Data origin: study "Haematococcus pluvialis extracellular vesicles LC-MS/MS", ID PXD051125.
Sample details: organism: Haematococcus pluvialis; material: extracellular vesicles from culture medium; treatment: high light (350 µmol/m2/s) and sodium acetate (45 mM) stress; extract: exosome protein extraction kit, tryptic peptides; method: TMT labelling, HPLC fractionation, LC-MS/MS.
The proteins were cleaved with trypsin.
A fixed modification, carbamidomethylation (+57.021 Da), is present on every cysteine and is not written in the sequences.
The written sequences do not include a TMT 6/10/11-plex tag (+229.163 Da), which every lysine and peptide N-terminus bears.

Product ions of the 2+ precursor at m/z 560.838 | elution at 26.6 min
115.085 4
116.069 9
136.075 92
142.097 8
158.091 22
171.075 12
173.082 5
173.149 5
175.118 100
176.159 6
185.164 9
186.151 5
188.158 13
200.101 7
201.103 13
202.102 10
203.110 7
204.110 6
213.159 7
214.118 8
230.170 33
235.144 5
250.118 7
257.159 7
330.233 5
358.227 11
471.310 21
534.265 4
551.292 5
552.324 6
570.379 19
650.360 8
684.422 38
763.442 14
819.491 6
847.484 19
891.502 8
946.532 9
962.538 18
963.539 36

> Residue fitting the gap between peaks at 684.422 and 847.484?
Spacing 163.062 -> tyrosine (Y), residue mass 163.063.

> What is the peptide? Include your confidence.
QLVNYVR
Confidence: 99%

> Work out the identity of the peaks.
{"136.075": "immonium Y", "158.091": "y1-NH3+", "175.118": "y1+", "185.164": "internal LV-CO", "213.159": "internal LV", "214.118": "internal VN", "230.170": "tag ion", "257.159": "y2-NH3+", "330.233": "a1+", "358.227": "b1+", "471.310": "b2+", "534.265": "y4-NH3+", "551.292": "y4+", "552.324": "prec-NH3++", "570.379": "b3+", "650.360": "y5+", "684.422": "b4+", "763.442": "y6+", "819.491": "a5+", "847.484": "b5+"}

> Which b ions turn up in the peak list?
b1, b2, b3, b4 and b5.

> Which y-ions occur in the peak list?
y1, y4, y5 and y6.

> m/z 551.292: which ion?
m/z 551.292, ion y4+, the last 4 residues (NYVR), charge 1+.

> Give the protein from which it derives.
Small ribosomal subunit protein uS4c (rps4, A0A0S2IDM2, Haematococcus lacustris), residues 85 to 91.